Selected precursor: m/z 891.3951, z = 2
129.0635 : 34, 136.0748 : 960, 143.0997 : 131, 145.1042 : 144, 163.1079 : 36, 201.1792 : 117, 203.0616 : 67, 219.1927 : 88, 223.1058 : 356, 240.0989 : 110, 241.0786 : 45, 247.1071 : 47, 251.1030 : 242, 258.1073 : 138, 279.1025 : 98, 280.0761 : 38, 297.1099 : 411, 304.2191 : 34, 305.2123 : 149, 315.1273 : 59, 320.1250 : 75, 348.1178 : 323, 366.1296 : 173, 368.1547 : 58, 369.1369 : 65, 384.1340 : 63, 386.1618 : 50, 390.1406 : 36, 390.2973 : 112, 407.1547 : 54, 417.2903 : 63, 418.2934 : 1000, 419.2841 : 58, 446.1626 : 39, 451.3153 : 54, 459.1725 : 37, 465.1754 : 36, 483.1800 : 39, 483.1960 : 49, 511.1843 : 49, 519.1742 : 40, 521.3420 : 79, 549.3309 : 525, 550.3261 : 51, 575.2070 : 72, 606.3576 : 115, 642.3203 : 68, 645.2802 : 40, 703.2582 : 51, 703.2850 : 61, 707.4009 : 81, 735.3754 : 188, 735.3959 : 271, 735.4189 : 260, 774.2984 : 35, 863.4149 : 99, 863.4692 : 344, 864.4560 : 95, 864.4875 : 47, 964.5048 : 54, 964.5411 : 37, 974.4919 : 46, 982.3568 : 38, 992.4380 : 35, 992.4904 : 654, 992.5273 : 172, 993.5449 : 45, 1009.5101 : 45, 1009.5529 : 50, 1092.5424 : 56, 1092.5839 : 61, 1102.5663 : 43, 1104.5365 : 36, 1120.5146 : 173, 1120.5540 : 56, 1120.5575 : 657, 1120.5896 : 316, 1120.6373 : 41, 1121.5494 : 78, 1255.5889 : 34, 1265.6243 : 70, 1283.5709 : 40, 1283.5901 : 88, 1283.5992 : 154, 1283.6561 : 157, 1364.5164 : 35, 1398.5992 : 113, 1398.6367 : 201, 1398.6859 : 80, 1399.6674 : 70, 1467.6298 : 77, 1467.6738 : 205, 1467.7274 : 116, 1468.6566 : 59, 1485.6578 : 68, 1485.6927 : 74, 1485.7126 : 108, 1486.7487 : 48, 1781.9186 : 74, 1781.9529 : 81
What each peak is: immonium Y (136.0748); int SY-CO (223.1058); int SY (251.1030); int EQ (258.1073); y2-H2O (279.1025); y2 (297.1099); whole tag (305.2123); int GEQ (315.1273); y3-H2O (366.1296); int QEQ-H2O (368.1547); y3 (384.1340); int QEQ (386.1618); a1 (390.2973); int QYD (407.1547); b1 (418.2934); a2 (521.3420); b2 (549.3309); b3 (606.3576); a4 (707.4009); b4 (735.3959); b5 (863.4692); a6 (964.5048); b6-H2O (974.4919); b6 (992.4904); b7-H2O (1102.5663); b7 (1120.5575); b8-H2O (1265.6243); b8 (1283.5992); y11 (1364.5164); b9 (1398.6367); b10-H2O (1467.6738); b10-NH3 (1468.6566); b10 (1485.6927)
Leading candidate: (+304.21)-IMGEQEQYDSYD
Estimated confidence: very high
Also possible: n/a
PTMs: an iTRAQ 8-plex tag on the N-terminus; Chemical formula: C69[13C]7H112N17[15N]O29S; Theoretical neutral mass: 1780.7768 Da; Explained intensity: 59%; Backbone bonds with an ion: 10 of 11; Stretches of unproven order: Y11-D12

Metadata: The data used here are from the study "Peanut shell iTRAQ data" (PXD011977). Sample origin: Arachis hypogaea. Sample conditions: run type: fraction series; material: shell; extract: high-pH reversed-phase peptide fraction; itraq channels: mixed treatment conditions. Digestion enzyme: trypsin. Note that the instrument was TripleTOF 5600.